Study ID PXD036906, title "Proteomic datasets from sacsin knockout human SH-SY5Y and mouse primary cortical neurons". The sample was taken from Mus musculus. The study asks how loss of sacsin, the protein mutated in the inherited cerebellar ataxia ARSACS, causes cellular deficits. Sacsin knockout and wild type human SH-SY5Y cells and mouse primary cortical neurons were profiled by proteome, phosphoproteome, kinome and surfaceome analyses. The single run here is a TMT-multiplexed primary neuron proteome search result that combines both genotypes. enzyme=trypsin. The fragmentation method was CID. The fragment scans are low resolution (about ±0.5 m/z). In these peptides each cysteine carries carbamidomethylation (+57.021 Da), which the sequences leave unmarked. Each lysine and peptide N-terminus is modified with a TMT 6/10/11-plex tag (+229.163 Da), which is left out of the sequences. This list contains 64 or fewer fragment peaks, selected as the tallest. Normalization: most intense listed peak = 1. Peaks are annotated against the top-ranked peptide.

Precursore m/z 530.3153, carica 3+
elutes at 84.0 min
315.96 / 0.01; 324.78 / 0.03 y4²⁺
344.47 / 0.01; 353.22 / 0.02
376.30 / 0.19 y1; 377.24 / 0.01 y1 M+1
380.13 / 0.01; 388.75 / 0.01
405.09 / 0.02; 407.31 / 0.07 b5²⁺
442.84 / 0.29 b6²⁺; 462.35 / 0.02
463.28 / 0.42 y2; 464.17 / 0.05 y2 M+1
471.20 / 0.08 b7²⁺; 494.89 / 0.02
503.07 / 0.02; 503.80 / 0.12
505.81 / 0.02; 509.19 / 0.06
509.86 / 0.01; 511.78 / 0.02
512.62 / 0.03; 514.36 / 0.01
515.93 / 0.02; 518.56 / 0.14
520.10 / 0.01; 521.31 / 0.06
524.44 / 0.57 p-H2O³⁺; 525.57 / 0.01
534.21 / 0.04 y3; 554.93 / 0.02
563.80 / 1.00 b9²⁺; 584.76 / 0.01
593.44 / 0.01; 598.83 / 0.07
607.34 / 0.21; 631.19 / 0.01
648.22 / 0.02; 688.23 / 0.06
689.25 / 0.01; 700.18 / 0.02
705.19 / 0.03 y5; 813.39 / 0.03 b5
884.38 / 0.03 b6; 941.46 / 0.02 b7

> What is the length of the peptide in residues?
Peptide length = 11 residues.

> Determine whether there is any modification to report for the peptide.
The answer is no.

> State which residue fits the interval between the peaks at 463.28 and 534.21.
The spacing of 70.93 matches alanine (A), whose residue mass is 71.04.

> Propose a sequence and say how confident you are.
EVLELAGNASK, high, 99%